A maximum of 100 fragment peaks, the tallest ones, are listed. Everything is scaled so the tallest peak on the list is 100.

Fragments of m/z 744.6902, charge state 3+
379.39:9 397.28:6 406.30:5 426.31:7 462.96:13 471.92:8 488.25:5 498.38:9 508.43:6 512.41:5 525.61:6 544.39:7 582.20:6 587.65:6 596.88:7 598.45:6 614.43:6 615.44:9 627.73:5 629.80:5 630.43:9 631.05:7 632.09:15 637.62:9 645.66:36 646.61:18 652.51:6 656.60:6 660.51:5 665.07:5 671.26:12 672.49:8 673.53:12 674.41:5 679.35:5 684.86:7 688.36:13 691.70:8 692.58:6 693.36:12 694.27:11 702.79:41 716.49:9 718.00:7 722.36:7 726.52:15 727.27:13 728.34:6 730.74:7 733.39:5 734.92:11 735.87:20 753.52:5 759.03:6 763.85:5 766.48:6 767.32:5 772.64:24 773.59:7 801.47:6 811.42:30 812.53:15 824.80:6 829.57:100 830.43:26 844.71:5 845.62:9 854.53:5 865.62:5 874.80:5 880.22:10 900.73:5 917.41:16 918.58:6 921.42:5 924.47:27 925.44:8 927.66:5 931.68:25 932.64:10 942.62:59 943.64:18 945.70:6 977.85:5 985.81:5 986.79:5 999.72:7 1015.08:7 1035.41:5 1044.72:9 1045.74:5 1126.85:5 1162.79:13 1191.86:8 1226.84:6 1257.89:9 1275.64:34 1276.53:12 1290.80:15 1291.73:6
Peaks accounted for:
- 379.39: y3
- 829.57: y7
- 942.62: y8
- 716.49: y12++
- 525.61: b5
- 1290.80: b11
- 645.66: b11++
- 702.79: b12++
- 927.66: b16++
- 845.62: y14-H2O++
- 830.43: y7 isotope
- 1291.73: b11 isotope
Possible sequences:
1. KPSIVFEC[Carbamidomethyl]DDVLGTYETMK, 99%
Formula: C98H154N22O33S2; Calculated monoisotopic mass: 2231.0490 Da; Error: -0.1 ppm; Explained intensity: 29%; Bond coverage: 5 of 18; From protein: Putative enzyme related to lactoylglutathione lyase (HNR31_001503, A0A7V9Z628); Organism: Thermaerobacillus caldiproteolyticus; Neutral mass: 2231.049 Da; Residues whose order the peaks leave open: K1-V5, F6-E7, C8-V11, G13-E16, T17-K19

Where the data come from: The sample was taken from Thermaerobacillus caldiproteolyticus. The digestion used trypsin. Measured on LTQ Orbitrap Elite (CID). Fragment masses are of low resolution, good to about 0.5 m/z.